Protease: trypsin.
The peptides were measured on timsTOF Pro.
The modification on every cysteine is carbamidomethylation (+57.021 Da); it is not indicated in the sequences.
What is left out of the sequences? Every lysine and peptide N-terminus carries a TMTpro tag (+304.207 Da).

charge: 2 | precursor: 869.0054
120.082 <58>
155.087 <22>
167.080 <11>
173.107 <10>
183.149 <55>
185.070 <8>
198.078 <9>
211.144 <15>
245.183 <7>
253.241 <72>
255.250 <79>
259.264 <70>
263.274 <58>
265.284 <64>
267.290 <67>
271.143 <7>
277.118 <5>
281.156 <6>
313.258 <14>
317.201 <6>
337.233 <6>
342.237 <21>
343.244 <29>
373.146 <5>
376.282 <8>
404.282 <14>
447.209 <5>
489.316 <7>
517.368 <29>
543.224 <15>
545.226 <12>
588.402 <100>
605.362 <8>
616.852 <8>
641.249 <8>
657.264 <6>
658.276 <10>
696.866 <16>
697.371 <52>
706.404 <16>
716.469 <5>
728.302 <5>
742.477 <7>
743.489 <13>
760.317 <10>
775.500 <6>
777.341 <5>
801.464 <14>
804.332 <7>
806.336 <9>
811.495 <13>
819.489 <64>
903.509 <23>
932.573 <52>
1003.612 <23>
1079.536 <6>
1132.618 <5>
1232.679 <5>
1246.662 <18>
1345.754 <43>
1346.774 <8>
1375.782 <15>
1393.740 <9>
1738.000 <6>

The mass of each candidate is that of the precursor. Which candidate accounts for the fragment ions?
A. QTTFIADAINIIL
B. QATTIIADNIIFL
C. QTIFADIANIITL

Option B.

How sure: 99%
Explained peaks: 819.489 (b5); 120.082 (imm F); 932.573 (b6); 1345.754 (b10); 1003.612 (b7); 706.404 (b4); 605.362 (b3); 1232.679 (b9)